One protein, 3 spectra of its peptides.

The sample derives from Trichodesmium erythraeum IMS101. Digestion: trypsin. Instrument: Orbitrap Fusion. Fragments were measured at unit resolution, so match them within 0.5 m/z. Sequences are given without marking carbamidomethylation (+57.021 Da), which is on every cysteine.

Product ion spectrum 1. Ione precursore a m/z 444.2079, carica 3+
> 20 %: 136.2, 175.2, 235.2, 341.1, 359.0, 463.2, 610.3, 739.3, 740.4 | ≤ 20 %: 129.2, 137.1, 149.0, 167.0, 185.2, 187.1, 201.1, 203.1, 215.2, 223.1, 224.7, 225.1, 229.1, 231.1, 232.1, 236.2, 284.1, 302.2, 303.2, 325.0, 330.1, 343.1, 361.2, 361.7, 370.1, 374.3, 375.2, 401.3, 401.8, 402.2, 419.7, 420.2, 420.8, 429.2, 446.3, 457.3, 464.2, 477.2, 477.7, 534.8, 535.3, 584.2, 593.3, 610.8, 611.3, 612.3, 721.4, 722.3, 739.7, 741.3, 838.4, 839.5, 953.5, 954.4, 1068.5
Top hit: YVDDVEFCKR
Match confidence: 0.99
Identified fragments: y1 at 175.2; y2 at 303.2; y3 at 463.2; y4 at 610.3; y5 at 739.3; y5^2+ at 370.1; y6 at 838.4; y6^2+ at 419.7; y7 at 953.5; y7^2+ at 477.2; y8 at 1068.5; y8^2+ at 534.8; y9^2+ at 584.2; b6 at 721.4; y3-17 at 446.3; y4-17 at 593.3; a2 at 235.2; b6^2+ or y5-18^2+ at 361.2; Y immonium at 136.2; y3 isotope at 464.2; y6 isotope at 839.5

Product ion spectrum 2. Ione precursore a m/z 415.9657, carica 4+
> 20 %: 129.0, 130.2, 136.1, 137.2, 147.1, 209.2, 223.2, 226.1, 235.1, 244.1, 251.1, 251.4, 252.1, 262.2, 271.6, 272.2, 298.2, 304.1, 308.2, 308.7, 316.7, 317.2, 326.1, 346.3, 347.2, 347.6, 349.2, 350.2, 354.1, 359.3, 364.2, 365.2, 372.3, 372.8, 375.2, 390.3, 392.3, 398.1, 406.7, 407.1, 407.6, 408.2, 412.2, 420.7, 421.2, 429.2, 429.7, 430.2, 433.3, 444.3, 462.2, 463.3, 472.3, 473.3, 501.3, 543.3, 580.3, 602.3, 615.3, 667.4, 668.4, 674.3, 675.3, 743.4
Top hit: HLLHNQNLDNLSDK
Match confidence: 0.99
Identified fragments: y1 at 147.1; y2 at 262.2; y3 at 349.2; y4 at 462.2; y11^3+ at 433.3; b3 at 364.2; b4 at 501.3; b4^2+ at 251.4; b5 at 615.3; b5^2+ at 308.2; b6 at 743.4; b6^2+ at 372.3; b7^2+ at 429.2; b9^2+ at 543.3; y2-18 at 244.1; y6-17 at 674.3; a2 at 223.2; b3-18 or y6^2+ at 346.3

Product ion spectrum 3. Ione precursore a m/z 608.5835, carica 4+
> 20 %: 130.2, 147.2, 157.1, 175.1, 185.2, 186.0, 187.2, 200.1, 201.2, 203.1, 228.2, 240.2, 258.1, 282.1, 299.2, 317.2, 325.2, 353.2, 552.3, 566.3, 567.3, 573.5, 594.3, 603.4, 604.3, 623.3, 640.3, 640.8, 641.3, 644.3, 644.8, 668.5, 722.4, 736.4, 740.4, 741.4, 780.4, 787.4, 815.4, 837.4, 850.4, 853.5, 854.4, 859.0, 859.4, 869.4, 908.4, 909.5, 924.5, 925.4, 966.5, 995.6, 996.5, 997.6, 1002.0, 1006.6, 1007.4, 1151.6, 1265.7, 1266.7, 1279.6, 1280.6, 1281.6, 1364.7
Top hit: MANLATIGSHAVNGVAALHTELLK
Match confidence: 0.99
Identified fragments: y1 at 147.2; y5 at 603.4; y6 at 740.4; y7 at 853.5; y8 at 924.5; y9 at 995.6; y11 at 1151.6; y12 at 1265.7; y13 at 1364.7; y15^2+ at 787.4; y17^2+ at 859.0; y19^2+ at 966.5; y20^2+ at 1002.0; b2 at 203.1; b3 at 317.2; b9 at 859.4; b13 at 1280.6; b13^2+ at 640.8; y6-18 at 722.4; b2-18 at 185.2; a2 at 175.1; b20^3+ or y19^3+ at 644.3; y17-17^2+ or y17-18^2+ at 850.4; y6 isotope at 741.4; y7 isotope at 854.4; y8 isotope at 925.4; y12 isotope at 1266.7; b13 isotope at 1281.6

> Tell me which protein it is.
Alpha-1,4 glucan phosphorylase (Tery_3694, Q10YB9).

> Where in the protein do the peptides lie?
HLLHNQNLDNLSDK (320-333), MANLATIGSHAVNGVAALHTELLK (442-465), YVDDVEFCKR (525-534).

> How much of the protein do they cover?
48 of its 849 residues (6%).